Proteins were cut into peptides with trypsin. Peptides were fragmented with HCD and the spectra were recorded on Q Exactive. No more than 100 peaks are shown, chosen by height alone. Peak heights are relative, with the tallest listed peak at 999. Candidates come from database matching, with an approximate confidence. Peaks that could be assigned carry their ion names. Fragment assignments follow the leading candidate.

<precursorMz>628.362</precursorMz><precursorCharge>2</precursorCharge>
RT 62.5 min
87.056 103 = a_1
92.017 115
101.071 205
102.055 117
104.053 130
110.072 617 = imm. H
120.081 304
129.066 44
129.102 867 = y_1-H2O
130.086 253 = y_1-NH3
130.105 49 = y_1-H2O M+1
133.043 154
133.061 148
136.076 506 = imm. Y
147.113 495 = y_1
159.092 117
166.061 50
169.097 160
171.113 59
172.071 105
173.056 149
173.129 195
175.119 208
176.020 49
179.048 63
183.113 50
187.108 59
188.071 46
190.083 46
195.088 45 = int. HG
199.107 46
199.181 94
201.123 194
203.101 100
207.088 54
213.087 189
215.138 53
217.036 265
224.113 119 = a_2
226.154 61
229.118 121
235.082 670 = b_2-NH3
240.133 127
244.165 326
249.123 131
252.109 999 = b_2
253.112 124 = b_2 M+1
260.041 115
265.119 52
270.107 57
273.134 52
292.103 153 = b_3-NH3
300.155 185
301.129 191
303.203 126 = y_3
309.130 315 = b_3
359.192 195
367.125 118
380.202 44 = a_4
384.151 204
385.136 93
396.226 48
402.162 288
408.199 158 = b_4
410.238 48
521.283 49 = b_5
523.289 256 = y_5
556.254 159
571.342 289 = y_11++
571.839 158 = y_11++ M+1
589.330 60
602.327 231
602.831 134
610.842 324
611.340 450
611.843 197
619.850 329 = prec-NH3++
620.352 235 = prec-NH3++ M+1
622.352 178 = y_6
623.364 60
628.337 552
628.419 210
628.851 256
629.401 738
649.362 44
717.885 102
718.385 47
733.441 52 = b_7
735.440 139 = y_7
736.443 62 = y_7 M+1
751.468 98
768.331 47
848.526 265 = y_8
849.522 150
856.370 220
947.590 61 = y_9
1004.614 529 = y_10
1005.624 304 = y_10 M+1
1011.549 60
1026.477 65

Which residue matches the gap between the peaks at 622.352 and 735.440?
The spacing comes out at 113.088. That corresponds to leucine or isoleucine (L/I), residue mass 113.084.

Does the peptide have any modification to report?
None to report.

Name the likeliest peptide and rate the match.
NHGVLIVGYGVK, probability 99%

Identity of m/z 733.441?
m/z 733.441: b_7, the first 7 residues (NHGVLIV), charge 1+.

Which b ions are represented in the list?
b2, b3, b4, b5 and b7.